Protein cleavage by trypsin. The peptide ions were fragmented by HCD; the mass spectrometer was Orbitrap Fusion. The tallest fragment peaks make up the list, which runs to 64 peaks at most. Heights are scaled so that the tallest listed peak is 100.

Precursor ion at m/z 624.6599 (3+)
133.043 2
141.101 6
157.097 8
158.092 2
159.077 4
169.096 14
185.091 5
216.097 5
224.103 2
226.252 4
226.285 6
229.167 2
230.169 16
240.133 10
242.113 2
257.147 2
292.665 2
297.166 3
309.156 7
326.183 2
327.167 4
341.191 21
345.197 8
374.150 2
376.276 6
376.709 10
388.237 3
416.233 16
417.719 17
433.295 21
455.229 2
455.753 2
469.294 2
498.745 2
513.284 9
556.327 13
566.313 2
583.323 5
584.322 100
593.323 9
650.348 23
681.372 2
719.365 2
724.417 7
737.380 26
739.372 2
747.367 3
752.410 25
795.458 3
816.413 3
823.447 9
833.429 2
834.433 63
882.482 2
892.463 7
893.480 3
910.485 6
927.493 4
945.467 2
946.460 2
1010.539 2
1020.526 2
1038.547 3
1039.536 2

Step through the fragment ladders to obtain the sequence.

Precursor record: m/z 624.6599 | charge 3+ | neutral mass 1870.958 Da.

For the y series, read from the C-terminus and start from water plus a proton (19.018):
y1 376.276: +357.258 = K(+229.16)
y2 433.295: +57.019 = G
y3 593.323: +160.028 = C(+57.02)
y4 650.348: +57.025 = G
y5 737.380: +87.032 = S
y6 834.433: +97.053 = P
Gap between the last y ion and the whole peptide (MH+): 1037.53 = an open gap

b ladder, starting at 1.007 for a proton, read from the N-terminus:
b1 345.197: +344.190 = D with the terminal +229.16
b2 416.233: +71.036 = A
b3 513.284: +97.051 = P
b4 584.322: +71.038 = A
b5 681.372: +97.050 = P
b6 752.410: +71.038 = A
b7 823.447: +71.037 = A
b8 910.485: +87.038 = S
b9 1038.547: +128.062 = Q

The peptide assignment is (+229.16)-DAPAPAASQPSGC(+57.02)GK(+229.16), for which the calculated mass is 1870.961 Da.

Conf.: 0.99
Ion assignments: imm C(cam) = 133.043, int. AP-CO = 141.101, int. PS-CO = 157.097, int. AS = 159.077, int. AP = 169.096, int. PS = 185.091, int. SQ = 216.097, int. PSG-H2O = 224.103, intact tag = 230.169, int. APA = 240.133, int. PSG = 242.113, y3++ = 297.166, int. PAAS = 327.167, b1 = 345.197, y1 = 376.276, a2 = 388.237, b2 = 416.233, y6++ = 417.719, y2 = 433.295, b3 = 513.284, a4 = 556.327, b4-H2O = 566.313, b4 = 584.322, y3 = 593.323, y4 = 650.348, b5 = 681.372, y5-H2O = 719.365, a6 = 724.417, y5 = 737.380, b6 = 752.410, a7 = 795.458, y6-H2O = 816.413, b7 = 823.447, y6 = 834.433, a8 = 882.482, b8-H2O = 892.463, b8 = 910.485, y7-NH3 = 945.467, a9 = 1010.539, b9-H2O = 1020.526, b9 = 1038.547